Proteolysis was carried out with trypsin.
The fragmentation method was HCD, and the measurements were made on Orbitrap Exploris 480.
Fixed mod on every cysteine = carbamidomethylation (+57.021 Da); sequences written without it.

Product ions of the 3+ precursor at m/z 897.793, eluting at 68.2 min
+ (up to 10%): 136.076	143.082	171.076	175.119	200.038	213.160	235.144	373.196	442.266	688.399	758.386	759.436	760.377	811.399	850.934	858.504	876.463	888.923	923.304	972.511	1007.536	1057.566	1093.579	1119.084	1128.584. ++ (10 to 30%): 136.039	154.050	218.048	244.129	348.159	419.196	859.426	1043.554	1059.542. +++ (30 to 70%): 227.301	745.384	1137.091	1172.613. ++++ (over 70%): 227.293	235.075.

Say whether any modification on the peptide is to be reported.
Yes; oxidation on M2.

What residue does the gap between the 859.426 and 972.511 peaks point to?
Observed difference: 113.085. Matching residue: leucine or isoleucine (L/I). Residue mass: 113.084.

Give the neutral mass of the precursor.
First m/z − 1.00728, then × 3: 2690.357 Da.

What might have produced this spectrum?
SM(+15.99)IASTAITVHYLDLSLNPSGEVTR, confident

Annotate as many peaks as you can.
175.119 y1 | 745.384 y7 | 373.196 y7 2+ | 859.426 y8 | 972.511 y9 | 1059.542 y10 | 850.934 y15 2+ | 1007.536 y18 2+ | 1093.579 y20 2+ | 1137.091 y21 2+ | 235.075 b2 | 348.159 b3 | 419.196 b4 | 760.377 b14 2+ | 244.129 y4-NH3 2+ | 171.076 b2-CH4SO | 876.463 parent-CH4SO 3+ | 136.076 imm(Y)

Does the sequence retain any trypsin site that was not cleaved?
Zero missed sites.